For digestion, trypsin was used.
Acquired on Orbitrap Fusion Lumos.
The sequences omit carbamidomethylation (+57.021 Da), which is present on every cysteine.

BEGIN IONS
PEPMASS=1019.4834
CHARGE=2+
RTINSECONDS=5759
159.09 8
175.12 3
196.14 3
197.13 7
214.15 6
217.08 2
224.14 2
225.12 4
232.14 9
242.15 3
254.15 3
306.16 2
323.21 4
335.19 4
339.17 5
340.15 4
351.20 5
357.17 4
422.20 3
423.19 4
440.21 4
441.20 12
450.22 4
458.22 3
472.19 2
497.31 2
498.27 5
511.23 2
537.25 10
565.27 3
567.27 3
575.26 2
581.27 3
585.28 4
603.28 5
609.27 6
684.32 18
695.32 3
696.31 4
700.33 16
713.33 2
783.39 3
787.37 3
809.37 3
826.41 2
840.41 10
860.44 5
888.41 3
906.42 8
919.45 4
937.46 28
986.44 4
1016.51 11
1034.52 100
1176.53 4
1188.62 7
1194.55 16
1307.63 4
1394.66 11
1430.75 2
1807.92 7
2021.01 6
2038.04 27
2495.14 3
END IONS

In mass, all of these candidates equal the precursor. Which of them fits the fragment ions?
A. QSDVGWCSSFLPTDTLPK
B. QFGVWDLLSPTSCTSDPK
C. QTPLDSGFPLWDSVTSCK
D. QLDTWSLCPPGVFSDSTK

D
In terms of matched b and y ions, the counts are 0 for A, 0 for B, 0 for C and 14 for D.

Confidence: 99%
Assigned peaks: 335.19 (y3 +STK); 450.22 (y4 +D); 537.25 (y5 +S); 684.32 (y6 +F); 783.39 (y7 +V); 840.41 (y8 +G); 937.46 (y9 +P); 1034.52 (y10 +P); 1194.55 (y11 +C); 1307.63 (y12 +L); 1394.66 (y13 +S); 242.15 (b2 +QL); 357.17 (b3 +D); 458.22 (b4 +T); 919.45 (y9-18); 1016.51 (y10-18); 1176.53 (y11-18); 224.14 (b2-18); 225.12 (b2-17); 339.17 (b3-18); 340.15 (b3-17); 440.21 (b4-18); 441.20 (b4-17); 713.33 (b6-18); 826.41 (b7-18); 986.44 (b8-18); 214.15 (a2); 217.08 (internal DT); 254.15 (internal PGV); 351.20 (internal PPGV); 498.27 (internal PPGVF); 159.09 (imm W)